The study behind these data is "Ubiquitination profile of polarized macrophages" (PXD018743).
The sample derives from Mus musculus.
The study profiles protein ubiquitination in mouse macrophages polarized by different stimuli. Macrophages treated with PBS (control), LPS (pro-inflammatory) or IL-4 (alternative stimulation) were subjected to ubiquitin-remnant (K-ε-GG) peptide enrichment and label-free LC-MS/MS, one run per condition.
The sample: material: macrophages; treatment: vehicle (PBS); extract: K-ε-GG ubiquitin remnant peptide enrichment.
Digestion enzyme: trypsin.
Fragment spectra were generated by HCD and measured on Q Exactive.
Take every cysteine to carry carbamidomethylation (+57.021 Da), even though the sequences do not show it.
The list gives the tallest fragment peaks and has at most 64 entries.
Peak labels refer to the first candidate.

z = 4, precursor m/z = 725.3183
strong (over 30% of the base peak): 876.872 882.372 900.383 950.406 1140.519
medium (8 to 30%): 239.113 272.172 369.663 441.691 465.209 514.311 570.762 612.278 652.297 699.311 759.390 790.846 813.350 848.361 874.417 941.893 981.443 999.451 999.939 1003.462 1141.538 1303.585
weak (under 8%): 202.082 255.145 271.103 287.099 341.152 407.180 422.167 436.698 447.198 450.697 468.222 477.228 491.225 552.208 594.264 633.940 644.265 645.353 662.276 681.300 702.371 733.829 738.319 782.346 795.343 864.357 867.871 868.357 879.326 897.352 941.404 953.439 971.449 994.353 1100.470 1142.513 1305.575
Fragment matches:
ion	m/z
y2 +PR	272.17
y3 +K[GG]	514.31
y4 +M	645.35
y5 +G	702.37
y6 +G	759.39
y7 +D	874.42
y8 +E	1003.46
y9 +H	1140.52
y9^2+	570.76
y10 +Y	1303.59
y10^2+	652.30
y11^2+ +Y	733.83
y12^2+ +N	790.85
y13^2+ +D	848.36
y14^2+ +G	876.87
y15^2+ +F	950.41
y15^3+	633.94
y16^2+ +V	999.94
y19^2+ +GGS	1100.47
b2 +HT	239.11
b4 +PE	465.21
b5 +F	612.28
b6 +S	699.31
b8 +GG	813.35
b8^2+	407.18
b9 +S	900.38
b9^2+	450.70
b10 +V	999.45
y2-NH3	255.15
y14-H2O^2+	867.87
y14-NH3^2+	868.36
y15-H2O^2+	941.40
y15-NH3^2+	941.89
b4-H2O	447.20
b5-H2O	594.26
b6-H2O	681.30
b6-H2O^2+	341.15
b7-H2O	738.32
b7-H2O^2+	369.66
b8-H2O	795.34
b9-H2O	882.37
b9-H2O^2+	441.69
b10-H2O	981.44
b10-H2O^2+	491.23
internal SGG	202.08
internal GDN	287.10
Sequence: HTPEFSGGSVFGDNYYHEDGGMK[GG]PR - 0.99
Elemental formula: C126H176N36O42S
Explained intensity: 89%
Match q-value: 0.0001
Source protein: Coiled-coil domain-containing protein 50 (Ccdc50, Q810U5)
Location: 130-154
Organism: Mus musculus
Neutral mass: 2897.244 Da